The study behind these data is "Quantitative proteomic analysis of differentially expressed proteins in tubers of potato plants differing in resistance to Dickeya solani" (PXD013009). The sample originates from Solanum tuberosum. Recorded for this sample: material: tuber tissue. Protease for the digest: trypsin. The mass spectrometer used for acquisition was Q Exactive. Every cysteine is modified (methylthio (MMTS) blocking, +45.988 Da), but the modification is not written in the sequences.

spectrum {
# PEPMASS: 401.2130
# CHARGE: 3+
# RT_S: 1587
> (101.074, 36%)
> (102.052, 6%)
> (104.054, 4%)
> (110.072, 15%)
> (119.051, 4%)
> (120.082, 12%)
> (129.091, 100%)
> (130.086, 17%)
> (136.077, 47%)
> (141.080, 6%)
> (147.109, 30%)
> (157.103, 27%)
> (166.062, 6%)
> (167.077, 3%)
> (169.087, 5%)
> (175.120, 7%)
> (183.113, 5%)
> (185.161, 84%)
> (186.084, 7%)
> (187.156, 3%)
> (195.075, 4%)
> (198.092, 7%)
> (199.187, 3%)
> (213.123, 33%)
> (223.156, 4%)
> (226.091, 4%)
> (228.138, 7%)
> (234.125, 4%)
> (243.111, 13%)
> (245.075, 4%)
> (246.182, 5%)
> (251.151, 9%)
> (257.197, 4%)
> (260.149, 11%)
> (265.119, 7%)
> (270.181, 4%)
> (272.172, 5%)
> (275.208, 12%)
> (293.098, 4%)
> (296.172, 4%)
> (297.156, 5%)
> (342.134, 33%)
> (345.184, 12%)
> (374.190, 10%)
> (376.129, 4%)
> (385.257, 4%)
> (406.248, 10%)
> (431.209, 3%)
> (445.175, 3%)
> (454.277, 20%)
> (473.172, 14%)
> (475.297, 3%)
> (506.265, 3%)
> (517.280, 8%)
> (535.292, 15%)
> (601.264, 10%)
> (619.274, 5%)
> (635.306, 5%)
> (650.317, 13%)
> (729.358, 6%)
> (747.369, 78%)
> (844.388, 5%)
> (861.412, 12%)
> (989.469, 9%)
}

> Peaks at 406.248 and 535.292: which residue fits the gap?
Here the gap is 129.044, a match for glutamate (E) with its residue mass of 129.043.

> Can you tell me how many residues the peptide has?
It contains 11 residues.

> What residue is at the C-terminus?
That is lysine (K).

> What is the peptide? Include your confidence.
IVGANPDEMKK
Match probability: 99%

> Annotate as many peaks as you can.
104.05 -> imm M | 130.09 -> y1-17 | 257.20 -> y2-18 | 270.18 -> b3 | 275.21 -> y2 | 374.19 -> y6^2 | 406.25 -> y3 | 431.21 -> y7^2 | 473.17 -> int. PDEM | 517.28 -> y4-18 | 535.29 -> y4 | 601.26 -> int. PDEMK | 650.32 -> y5 | 729.36 -> y6-18 | 747.37 -> y6 | 844.39 -> y7-17 | 861.41 -> y7 | 989.47 -> y9

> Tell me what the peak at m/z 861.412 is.
At m/z 861.412 the ion is y7, which denotes the last 7 residues (NPDEMKK), charge 1+.